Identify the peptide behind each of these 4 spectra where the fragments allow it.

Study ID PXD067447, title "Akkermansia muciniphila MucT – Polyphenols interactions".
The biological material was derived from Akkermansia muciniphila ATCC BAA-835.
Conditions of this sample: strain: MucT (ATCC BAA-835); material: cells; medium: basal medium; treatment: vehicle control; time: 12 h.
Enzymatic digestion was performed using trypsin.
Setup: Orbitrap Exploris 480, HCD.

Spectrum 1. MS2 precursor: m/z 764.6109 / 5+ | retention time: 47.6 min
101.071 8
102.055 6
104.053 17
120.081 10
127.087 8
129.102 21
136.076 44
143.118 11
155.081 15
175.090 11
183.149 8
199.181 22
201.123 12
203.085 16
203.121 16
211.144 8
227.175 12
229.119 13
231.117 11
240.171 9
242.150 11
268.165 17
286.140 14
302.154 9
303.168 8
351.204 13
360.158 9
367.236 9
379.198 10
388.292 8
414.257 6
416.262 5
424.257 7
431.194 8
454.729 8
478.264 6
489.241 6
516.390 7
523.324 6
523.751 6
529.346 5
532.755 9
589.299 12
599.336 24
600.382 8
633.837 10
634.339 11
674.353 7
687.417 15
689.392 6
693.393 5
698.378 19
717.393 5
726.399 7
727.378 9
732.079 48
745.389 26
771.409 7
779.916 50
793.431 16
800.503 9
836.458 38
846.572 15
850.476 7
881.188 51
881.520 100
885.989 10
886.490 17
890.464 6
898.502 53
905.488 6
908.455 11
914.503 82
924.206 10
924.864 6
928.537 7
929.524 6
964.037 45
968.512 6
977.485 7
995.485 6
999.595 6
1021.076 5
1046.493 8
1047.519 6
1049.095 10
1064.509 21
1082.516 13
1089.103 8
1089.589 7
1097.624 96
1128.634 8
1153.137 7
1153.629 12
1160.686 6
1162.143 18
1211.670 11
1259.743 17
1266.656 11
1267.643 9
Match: LLGEGGFAYSSLAMVEPGIVGVLYEENQEHIKKLK
Probability: 99%
Share of listed intensity explained: 60%
Fragment ions:
- 101.071: imm. Q
- 102.055: imm. E
- 104.053: imm. M
- 120.081: imm. F
- 127.087: int PG-28
- 129.102: y1-18
- 136.076: imm. Y
- 155.081: int PG
- 175.090: int AM-28
- 199.181: a2
- 201.123: int SL
- 203.085: int AM
- 203.121: int MV-28
- 227.175: b2
- 229.119: int VE
- 231.117: int MV
- 268.165: int PGI
- 302.154: int AMV
- 360.158: int MVE
- 367.236: int PGIV
- 388.292: y3
- 424.257: int PGIVG
- 431.194: int AMVE
- 516.390: y4
- 523.324: int PGIVGV
- 674.353: b7
- 698.378: y11(2+)
- 717.393: a8
- 727.378: b8-18
- 732.079: y19(3+)
- 745.389: b8
- 771.409: y12-17(2+)
- 779.916: y12(2+)
- 836.458: y13(2+)
- 885.989: y14(2+)
- 886.490: y14(2+)+i
- 905.488: y15-18(2+)
- 908.455: b9
- 914.503: y15(2+)
- 964.037: y16(2+)
- 977.485: b10-18
- 995.485: b10
- 1049.095: y18(2+)
- 1064.509: b11-18
- 1082.516: b11
- 1089.103: y19-17(2+)
- 1097.624: y19(2+)
- 1153.137: y20-18(2+)
- 1153.629: y20-17(2+)
- 1162.143: y20(2+)
- 1211.670: y21(2+)
Likely co-fragmented peptide: GDIQPGIRLPLVPLAEEKEAQLSALLQR/4 at m/z 764.44, with b3 286.140, y3 416.262, y4 529.346, y5 600.382, y6 687.417, y7 800.503, y9 999.595, y10 1128.634, b11 1160.686, b12 1259.743

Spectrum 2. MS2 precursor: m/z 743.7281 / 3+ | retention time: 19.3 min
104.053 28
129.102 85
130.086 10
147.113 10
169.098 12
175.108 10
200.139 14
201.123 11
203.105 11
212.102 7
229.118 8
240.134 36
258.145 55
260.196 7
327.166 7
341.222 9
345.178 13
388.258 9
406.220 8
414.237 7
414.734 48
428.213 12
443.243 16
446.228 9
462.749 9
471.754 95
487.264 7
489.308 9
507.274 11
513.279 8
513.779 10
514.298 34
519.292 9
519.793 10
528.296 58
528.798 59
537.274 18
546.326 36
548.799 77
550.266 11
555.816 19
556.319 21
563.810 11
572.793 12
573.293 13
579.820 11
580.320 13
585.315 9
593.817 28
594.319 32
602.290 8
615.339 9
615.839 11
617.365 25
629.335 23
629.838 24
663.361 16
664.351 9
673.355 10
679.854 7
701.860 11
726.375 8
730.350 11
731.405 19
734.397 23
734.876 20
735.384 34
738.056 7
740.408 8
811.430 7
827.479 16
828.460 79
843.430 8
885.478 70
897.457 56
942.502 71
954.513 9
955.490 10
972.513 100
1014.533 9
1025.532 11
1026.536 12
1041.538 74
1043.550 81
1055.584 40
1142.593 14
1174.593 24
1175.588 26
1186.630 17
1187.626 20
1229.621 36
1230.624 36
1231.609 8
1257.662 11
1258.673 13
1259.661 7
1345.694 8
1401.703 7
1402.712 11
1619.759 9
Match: TTKRPSGVDIMASGPNAGTQLK
Probability: 99%
Share of listed intensity explained: 61%
Fragment ions:
- 104.053: imm. M
- 129.102: y1-18
- 130.086: y1-17
- 147.113: y1
- 175.108: a2
- 201.123: int DI-28
- 203.105: b2
- 212.102: int PN
- 229.118: int DI
- 260.196: y2
- 388.258: y3
- 406.220: y8-17(2+)
- 414.237: b8(2+)
- 414.734: y8(2+)
- 443.243: y9(2+)
- 462.749: b9-18(2+)
- 471.754: b9(2+)
- 489.308: y4
- 513.279: y11-18(2+)
- 513.779: y11-18(2+)+i
- 519.292: b10-18(2+)
- 519.793: b10-18(2+)+i
- 528.296: b10(2+)
- 528.798: b10(2+)+i
- 546.326: y5
- 593.817: b11(2+)
- 594.319: b11(2+)+i
- 617.365: y6
- 629.335: b12(2+)
- 629.838: b12(2+)+i
- 701.860: y14(2+)
- 731.405: y7
- 738.056: parent-17(3+)
- 811.430: y8-17
- 827.479: b8
- 828.460: y8
- 885.478: y9
- 942.502: b9
- 954.513: y10-18
- 955.490: y10-17
- 972.513: y10
- 1025.532: y11-18
- 1026.536: y11-17
- 1043.550: y11
- 1055.584: b10
- 1174.593: y12
- 1175.588: y12+i
- 1186.630: b11
- 1187.626: b11+i
- 1257.662: b12
- 1258.673: b12+i
- 1401.703: b14
- 1402.712: y14

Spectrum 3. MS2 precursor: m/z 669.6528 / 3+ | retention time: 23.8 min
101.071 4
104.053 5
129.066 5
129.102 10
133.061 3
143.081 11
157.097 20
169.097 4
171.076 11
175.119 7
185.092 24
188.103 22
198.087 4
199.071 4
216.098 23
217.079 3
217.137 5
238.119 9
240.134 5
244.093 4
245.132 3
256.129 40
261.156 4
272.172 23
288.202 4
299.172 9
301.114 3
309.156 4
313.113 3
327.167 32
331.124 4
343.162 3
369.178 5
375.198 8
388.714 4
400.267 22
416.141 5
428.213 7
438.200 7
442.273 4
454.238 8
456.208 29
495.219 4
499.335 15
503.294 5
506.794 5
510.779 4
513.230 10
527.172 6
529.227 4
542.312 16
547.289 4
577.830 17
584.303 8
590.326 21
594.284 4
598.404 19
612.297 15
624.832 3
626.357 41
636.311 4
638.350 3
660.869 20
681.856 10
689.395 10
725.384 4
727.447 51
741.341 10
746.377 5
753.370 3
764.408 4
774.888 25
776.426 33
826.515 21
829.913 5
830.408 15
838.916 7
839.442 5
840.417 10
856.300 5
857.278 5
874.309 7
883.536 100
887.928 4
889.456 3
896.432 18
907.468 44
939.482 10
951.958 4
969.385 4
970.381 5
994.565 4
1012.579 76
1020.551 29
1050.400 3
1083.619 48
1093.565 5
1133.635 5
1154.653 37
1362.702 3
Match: NTDQGENDIIMSVSKNGGK
Probability: 50%
Other candidates: NTDQGENDLIMSVSKNGGK (confidence 50%)
The I/L forms fit the peaks equally well.
Fragment ions, taking the likeliest candidate:
- 101.071: imm. Q
- 104.053: imm. M
- 129.102: y1-18
- 188.103: y4(2+)
- 198.087: b2-18
- 199.071: b2-17
- 216.098: b2
- 261.156: y3
- 301.114: int DQG
- 313.113: b3-18
- 331.124: b3
- 343.162: int NDI
- 375.198: y4
- 388.714: y8(2+)
- 416.141: int GEND
- 454.238: y9(2+)
- 503.294: y5
- 510.779: y10(2+)
- 590.326: y6
- 624.832: y12(2+)
- 681.856: y13(2+)
- 689.395: y7
- 746.377: y14(2+)
- 774.888: y15(2+)
- 776.426: y8
- 829.913: y16-18(2+)
- 830.408: y16-17(2+)
- 838.916: y16(2+)
- 856.300: b8-18
- 874.309: b8
- 889.456: y9-18
- 896.432: y17(2+)
- 907.468: y9
- 969.385: b9-18
- 970.381: b9-17
- 1020.551: y10
- 1133.635: y11
- 1362.702: y13

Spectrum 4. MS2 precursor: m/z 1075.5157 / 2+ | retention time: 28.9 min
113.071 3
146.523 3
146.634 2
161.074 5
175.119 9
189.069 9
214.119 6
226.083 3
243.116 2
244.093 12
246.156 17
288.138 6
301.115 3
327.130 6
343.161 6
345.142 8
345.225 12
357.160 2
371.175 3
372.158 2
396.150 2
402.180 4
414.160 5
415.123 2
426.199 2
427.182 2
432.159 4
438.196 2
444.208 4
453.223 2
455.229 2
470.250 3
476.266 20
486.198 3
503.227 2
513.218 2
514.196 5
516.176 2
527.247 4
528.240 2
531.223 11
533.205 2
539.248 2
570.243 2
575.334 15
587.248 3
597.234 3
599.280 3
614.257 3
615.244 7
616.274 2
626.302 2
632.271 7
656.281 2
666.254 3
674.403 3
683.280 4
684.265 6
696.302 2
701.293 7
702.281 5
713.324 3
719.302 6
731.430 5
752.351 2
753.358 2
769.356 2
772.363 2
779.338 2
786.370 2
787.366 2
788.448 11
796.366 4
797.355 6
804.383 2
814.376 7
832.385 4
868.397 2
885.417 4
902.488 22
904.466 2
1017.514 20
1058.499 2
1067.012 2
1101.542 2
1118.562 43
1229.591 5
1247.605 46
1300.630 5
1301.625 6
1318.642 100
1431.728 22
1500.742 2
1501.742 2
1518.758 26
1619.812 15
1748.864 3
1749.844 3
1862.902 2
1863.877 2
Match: GMVNETSIAETDNGGVVMVAR
Probability: 99%
Share of listed intensity explained: 80%
Fragment ions:
- 161.074: a2
- 175.119: y1
- 189.069: b2
- 214.119: int VN
- 226.083: int NE-18
- 244.093: int NE
- 246.156: y2
- 288.138: b3
- 327.130: int NET-18
- 343.161: int VNE
- 345.142: int NET
- 345.225: y3
- 402.180: b4
- 444.208: int VNET
- 476.266: y4
- 503.227: a5
- 514.196: b5-17
- 531.223: b5
- 575.334: y5
- 614.257: b6-18
- 615.244: b6-17
- 632.271: b6
- 674.403: y6
- 701.293: b7-18
- 702.281: b7-17
- 719.302: b7
- 731.430: y7
- 788.448: y8
- 814.376: b8-18
- 832.385: b8
- 885.417: b9-18
- 902.488: y9
- 1017.514: y10
- 1101.542: y11-17
- 1118.562: y11
- 1229.591: y12-18
- 1247.605: y12
- 1300.630: y13-18
- 1301.625: y13-17
- 1318.642: y13
- 1431.728: y14
- 1500.742: y15-18
- 1501.742: y15-17
- 1518.758: y15
- 1619.812: y16
- 1748.864: y17
- 1862.902: y18